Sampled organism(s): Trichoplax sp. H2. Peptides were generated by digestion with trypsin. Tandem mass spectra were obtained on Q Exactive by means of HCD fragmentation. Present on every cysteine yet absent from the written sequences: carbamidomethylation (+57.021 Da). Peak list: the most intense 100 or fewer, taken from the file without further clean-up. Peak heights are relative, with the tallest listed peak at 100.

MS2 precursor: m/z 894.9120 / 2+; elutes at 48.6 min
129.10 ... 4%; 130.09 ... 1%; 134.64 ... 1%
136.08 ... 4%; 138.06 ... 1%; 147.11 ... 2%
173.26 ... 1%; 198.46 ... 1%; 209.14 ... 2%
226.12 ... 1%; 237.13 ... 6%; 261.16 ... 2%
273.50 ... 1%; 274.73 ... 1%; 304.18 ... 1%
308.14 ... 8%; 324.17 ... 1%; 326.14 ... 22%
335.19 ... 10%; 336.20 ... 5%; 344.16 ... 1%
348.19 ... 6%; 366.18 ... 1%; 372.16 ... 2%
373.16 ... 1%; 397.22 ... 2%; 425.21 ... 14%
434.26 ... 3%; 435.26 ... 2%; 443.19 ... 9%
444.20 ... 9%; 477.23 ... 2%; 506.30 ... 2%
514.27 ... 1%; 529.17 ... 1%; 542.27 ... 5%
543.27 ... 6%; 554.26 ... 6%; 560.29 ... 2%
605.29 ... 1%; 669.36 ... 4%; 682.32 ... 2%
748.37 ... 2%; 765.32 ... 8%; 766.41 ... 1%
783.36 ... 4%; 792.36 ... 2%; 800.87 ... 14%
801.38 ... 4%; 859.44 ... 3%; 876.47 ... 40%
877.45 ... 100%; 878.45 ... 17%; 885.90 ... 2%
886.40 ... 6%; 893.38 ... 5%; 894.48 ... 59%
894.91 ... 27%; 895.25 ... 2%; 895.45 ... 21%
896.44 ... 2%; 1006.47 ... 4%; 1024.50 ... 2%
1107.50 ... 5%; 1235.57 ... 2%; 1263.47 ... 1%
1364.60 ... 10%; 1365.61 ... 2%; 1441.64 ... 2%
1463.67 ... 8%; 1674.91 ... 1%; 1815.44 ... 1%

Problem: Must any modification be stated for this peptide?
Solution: None to report.

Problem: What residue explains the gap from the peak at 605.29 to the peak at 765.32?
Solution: The peaks are 160.03 apart, matching cysteine (C) with carbamidomethylation with residue mass 160.03.

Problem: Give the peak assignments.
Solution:
y1: 147.11
y2: 261.16
y3: 348.19
y4: 477.23
y5: 605.29
y6: 765.32
y8: 1006.47
y9: 1107.50
y10: 1235.57
y11: 1364.60
y12: 1463.67
y13++: 800.87
b3: 326.14
b4: 425.21
b5: 554.26
b6: 682.32
b7: 783.36
b9: 1024.50
b12: 1441.64
y1-H2O: 129.10
y1-NH3: 130.09
y13-NH3++: 792.36
b3-H2O: 308.14
a4: 397.22
p-H2O++: 885.90
p-NH3++: 886.40
p++: 894.91
int SHV: 324.17
int HVE: 366.18
y13++ M+1: 801.38
y11 M+1: 1365.61

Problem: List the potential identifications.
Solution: TSHVEQTIQCQESNK (near certain)

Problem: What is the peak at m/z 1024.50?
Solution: m/z 1024.50 corresponds to b9, i.e. the first 9 residues (TSHVEQTIQ), charge 1+.

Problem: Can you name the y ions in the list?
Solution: y1, y2, y3, y4, y5, y6, y8, y9, y10, y11, y12 and y13.